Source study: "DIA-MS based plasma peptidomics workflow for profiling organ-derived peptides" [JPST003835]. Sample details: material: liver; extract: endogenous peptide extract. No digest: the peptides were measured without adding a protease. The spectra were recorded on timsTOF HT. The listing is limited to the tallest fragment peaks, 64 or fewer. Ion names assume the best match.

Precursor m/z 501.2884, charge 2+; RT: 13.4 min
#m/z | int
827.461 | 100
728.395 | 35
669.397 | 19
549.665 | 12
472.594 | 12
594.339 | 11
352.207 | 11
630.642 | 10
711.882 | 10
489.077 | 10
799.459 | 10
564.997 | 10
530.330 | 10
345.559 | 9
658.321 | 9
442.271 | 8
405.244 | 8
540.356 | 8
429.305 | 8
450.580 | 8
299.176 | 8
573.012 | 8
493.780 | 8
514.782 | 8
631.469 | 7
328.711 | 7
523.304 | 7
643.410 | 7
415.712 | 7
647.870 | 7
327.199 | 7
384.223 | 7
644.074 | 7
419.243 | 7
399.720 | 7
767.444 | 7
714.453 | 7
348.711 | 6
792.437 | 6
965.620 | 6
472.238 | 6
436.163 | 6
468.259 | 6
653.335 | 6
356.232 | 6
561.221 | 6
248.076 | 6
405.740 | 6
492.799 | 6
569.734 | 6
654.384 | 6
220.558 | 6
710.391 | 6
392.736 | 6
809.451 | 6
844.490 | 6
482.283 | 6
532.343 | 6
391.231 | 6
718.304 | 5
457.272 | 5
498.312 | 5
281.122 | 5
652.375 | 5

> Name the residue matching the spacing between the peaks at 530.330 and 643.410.
The spacing comes out at 113.080. That corresponds to leucine or isoleucine (L/I), residue mass 113.084.

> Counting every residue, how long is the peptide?
Number of residues: 11.

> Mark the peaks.
356.232,int. KGAV
472.238,b_5
530.330,y_6
643.410,y_7
710.391,b_8-H2O
714.453,y_8
728.395,b_8
809.451,b_9-H2O
827.461,b_9

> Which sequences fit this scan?
ASEAIKGAVVG (almost certain, 99%)

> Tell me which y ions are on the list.
y6, y7 and y8.

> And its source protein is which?
Stress-70 protein, mitochondrial (Hspa9, P38647), residues 47 to 57.

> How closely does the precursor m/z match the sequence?
Theoretical m/z 501.2849; mass error +6.9 ppm.

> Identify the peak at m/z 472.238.
The peak at m/z 472.238 belongs to b_5, i.e. the first 5 residues (ASEAI), charge 1+.